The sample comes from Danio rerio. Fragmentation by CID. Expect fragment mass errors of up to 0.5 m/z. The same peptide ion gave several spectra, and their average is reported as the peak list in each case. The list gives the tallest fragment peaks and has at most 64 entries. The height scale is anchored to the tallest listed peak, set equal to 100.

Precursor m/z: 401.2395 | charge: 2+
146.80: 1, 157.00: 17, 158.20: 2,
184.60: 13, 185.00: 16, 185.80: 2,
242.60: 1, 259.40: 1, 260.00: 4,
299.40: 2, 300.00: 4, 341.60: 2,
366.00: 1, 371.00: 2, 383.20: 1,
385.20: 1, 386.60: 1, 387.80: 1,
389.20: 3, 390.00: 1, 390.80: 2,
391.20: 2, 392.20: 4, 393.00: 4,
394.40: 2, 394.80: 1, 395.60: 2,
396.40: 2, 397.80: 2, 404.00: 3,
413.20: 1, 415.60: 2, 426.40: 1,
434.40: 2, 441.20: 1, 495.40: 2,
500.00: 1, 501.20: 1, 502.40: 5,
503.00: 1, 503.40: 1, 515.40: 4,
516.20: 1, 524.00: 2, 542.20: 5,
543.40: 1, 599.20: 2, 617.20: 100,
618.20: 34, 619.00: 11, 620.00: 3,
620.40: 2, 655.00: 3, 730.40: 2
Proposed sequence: AIDLELK, probability 0.99
Molecular formula: C36H64N8O12 | Monoisotopic mass: 800.4644 Da | Order not fixed by the main ion series: A1-I2, L6-K7
Annotated peaks: 157.00 is a2, 185.00 is b2, 260.00 is y2, 300.00 is b3, 389.20 is y3, 392.20 is precursor-H2O(2+), 542.20 is b5, 599.20 is y5-H2O, 617.20 is y5, 618.20 is y5+i